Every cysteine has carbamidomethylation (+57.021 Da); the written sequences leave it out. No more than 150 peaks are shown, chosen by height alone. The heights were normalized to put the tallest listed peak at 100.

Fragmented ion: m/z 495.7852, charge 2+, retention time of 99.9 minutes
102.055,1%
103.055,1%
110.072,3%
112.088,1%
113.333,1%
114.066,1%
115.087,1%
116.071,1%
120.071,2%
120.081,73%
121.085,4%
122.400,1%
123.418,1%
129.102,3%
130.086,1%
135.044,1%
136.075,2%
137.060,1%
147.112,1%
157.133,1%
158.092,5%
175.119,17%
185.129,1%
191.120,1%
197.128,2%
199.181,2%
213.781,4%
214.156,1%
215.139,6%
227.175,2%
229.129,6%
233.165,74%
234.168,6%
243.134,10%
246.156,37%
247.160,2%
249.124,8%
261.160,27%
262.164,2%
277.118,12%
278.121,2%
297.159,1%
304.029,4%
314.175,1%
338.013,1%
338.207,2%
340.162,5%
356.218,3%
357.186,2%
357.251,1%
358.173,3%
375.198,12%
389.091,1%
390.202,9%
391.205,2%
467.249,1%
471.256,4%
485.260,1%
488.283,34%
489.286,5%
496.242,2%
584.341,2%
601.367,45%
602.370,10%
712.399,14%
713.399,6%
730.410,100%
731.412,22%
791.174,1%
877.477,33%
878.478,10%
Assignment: LFEILEAR, probability 99%
Modifications: none | Calculated monoisotopic mass: 989.5546 Da | Share of listed intensity explained: 93% | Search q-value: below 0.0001 | Protein: 1-deoxy-D-xylulose 5-phosphate reductoisomerase (dxr, A0ABN0B8F3) | Species: Helicobacter cinaedi | Order not fixed by the main ion series: none
Labelled peaks: 175.119 y1; 246.156 y2; 375.198 y3; 488.283 y4; 601.367 y5; 730.410 y6; 877.477 y7; 261.160 b2; 390.202 b3; 158.092 y1-NH3; 229.129 y2-NH3; 357.186 y3-H2O; 358.173 y3-NH3; 471.256 y4-NH3; 584.341 y5-NH3; 712.399 y6-H2O; 233.165 a2; 199.181 internal IL-CO; 215.139 internal EI-CO; 227.175 internal IL; 243.134 internal EI; 249.124 internal FE-CO; 277.118 internal FE; 338.207 internal EIL-H2O; 356.218 internal EIL; 485.260 internal EILE; 102.055 imm. E; 112.088 imm. R-NH3; 120.081 imm. F; 121.085 imm. F 13C; 234.168 a2 13C; 247.160 y2 13C; 262.164 b2 13C; 278.121 internal FE 13C; 391.205 b3 13C; 489.286 y4 13C; 602.370 y5 13C; 713.399 y6-H2O 13C; 731.412 y6 13C; 878.478 y7 13C

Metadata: Biological source: Helicobacter cinaedi CCUG 18818 = ATCC BAA-847. Digested with trypsin. Measured on Q Exactive HF.